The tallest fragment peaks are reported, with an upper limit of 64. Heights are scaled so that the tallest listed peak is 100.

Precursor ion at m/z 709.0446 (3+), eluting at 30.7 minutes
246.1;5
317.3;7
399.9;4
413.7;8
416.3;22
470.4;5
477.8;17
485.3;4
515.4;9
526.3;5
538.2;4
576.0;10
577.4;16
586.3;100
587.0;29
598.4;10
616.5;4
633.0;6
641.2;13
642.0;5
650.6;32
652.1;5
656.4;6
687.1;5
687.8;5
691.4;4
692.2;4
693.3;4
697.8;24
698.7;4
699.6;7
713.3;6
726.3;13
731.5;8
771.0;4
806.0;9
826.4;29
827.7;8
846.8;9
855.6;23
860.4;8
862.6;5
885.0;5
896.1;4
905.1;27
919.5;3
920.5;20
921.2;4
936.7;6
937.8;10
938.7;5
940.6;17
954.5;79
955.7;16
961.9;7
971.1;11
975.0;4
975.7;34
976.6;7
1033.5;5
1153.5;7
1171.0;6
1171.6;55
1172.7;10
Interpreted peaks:
y11(2+) 586.3
b9 954.5
y11 1171.6
y9 975.7
y12(2+) 650.6
b8 826.4
b17(2+) 905.1
b13(2+) 697.8
b16(2+) 855.6
y4 416.3
b18(2+) 940.6
b9(2+) 477.8
y11-H2O(2+) 577.4
b9+i 955.7
y6-H2O 598.4
y11+i 1172.7
b11(2+) 576.0
b15(2+) 806.0
y5 515.4
b8(2+) 413.7
y8 860.4
y7 731.5
y9+i 976.6
y3 317.3
b6 656.4
y17(2+) 885.0
y2 246.1
b4 470.4
b10(2+) 526.3
y15(2+) 771.0
y6 616.5
Putative peptide: DLKIDAGLQPVDEDTVVAAR
Confidence in the match: 99%
PTMs: none
Formula: C91H153N25O33
Calculated monoisotopic mass: 2124.1063 Da
Mass error: +2.7 ppm
Bond coverage: 15 of 19
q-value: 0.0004
Species: Acetobacterium wieringae
Neutral mass: 2124.112 Da
Stretches of unproven order: D1-K3, G7-L8, A19-R20

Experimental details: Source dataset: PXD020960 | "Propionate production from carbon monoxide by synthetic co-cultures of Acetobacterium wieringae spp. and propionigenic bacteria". Organisms in this study: Acetobacterium wieringae and Anaerotignum neopropionicum DSM 3847. Digestion was done with trypsin. Run on LTQ Orbitrap, fragmented with CID. Fragment m/z values are accurate only to about 0.5.